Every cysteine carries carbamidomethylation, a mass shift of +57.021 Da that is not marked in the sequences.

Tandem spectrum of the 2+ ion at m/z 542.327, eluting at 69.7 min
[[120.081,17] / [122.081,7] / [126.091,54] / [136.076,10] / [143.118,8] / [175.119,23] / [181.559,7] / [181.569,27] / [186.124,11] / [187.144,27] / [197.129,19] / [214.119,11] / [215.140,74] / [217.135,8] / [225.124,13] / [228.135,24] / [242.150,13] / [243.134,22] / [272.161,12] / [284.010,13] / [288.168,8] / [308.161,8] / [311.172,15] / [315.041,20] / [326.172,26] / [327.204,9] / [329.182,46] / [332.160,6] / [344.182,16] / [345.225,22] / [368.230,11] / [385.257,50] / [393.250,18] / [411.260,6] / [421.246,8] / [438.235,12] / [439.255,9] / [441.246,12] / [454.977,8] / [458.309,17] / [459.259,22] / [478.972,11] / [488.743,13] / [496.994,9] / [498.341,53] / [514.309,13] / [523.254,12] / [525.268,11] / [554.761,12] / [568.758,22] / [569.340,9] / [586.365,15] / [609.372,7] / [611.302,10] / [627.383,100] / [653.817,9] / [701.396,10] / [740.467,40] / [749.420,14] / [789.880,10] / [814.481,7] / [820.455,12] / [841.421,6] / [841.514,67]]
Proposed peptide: ELTIEIPLR (almost certain, 99%)
Mods: none | Explained intensity: 42% | Bond coverage: 6 of 8 | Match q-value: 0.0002 | Neutral mass: 1082.639 Da | Stretches of unproven order: E1-L2, P7-L8
Fragment matches: y1 175.119, a2 215.140, b2-H2O 225.124, b2 243.134, b3-H2O 326.172, b3 344.182, y3-NH3 368.230, y3 385.257, b4-H2O 439.255, y4 498.341, y5-H2O 609.372, y5 627.383, y6 740.467, y7 841.514

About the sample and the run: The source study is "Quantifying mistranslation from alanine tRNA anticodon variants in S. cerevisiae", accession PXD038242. The biological source of the sample is Saccharomyces cerevisiae. Recorded for this sample: material: cells; medium: medium lacking leucine and uracil. Enzyme: trypsin. Mass spectrometer Orbitrap Eclipse, fragmentation HCD.